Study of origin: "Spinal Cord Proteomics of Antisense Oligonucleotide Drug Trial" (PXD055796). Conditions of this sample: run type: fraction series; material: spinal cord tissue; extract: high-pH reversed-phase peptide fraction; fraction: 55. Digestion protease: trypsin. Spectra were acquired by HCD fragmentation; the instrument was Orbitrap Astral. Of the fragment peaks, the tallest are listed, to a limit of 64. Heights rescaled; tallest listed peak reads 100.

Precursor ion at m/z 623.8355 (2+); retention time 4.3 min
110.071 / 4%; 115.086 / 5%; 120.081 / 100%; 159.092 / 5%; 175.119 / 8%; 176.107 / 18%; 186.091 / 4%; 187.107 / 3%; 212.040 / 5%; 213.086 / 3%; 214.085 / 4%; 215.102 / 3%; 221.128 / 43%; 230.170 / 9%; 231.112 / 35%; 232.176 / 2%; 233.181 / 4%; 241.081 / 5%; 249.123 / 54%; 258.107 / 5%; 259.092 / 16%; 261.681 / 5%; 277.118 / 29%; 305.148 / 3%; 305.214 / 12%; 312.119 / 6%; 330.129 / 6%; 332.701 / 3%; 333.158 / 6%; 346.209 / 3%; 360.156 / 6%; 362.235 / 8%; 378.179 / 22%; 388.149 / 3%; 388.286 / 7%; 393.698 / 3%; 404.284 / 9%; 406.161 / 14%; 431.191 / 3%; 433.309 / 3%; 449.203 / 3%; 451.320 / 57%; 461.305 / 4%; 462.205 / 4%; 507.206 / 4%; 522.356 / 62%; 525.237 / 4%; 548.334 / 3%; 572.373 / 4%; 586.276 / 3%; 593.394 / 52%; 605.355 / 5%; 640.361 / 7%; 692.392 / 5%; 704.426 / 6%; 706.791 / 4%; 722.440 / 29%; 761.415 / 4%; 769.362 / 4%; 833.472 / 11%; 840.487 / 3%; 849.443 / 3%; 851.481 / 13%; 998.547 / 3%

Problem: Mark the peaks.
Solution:
451.320,y1 +K(+304.21)
522.356,y2 +A
593.394,y3 +A
722.440,y4 +E
851.481,y5 +E
998.547,y6 +F
249.123,b2 +FT
525.237,b4 +FE
433.309,y1-H2O
704.426,y4-H2O
833.472,y5-H2O
231.112,b2-H2O
378.179,b3-H2O
221.128,a2
241.081,int EE-H2O
259.092,int EE
277.118,int FE
312.119,int EEA-H2O
330.129,int EEA
388.149,int FEE-H2O
406.161,int FEE
507.206,int TFEE
120.081,F immonium
305.214,intact tag

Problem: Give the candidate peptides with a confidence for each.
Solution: FTFEEAAK(+304.21)
Chance of being right: 99%

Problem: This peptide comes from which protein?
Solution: Versican core protein (VCAN, P13611), residues 261 to 268.

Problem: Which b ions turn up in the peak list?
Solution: b2 and b4.

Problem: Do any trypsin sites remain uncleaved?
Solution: No, none.

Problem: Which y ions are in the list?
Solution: y1, y2, y3, y4, y5 and y6.